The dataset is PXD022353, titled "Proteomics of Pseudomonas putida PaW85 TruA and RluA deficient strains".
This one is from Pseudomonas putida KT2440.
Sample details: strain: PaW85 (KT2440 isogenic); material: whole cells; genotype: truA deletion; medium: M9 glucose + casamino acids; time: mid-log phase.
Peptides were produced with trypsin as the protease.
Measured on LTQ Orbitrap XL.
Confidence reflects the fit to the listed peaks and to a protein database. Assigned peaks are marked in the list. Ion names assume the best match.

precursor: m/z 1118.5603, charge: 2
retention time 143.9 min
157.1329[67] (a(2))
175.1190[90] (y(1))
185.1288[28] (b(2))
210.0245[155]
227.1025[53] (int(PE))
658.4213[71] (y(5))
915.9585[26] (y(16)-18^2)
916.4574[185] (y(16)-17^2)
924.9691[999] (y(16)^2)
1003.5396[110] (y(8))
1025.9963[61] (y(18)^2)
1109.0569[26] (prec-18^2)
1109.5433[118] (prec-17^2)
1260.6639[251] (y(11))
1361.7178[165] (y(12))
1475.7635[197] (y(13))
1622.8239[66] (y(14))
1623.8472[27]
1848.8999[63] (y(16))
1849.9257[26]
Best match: AISDPEFNTGTVETDKELLR isolated at M+1
ID confidence: 90%
PTMs: none
Formula: C96H155N25O36
Share of listed intensity explained: 93%
Cleavages seen: 9 of 19
Neutral mass: 2235.106 Da (M+1 peak)
Residues the ladder does not order: A1-I2, S3-D4, P5-E6, G10-V12, E13-D15, K16-L19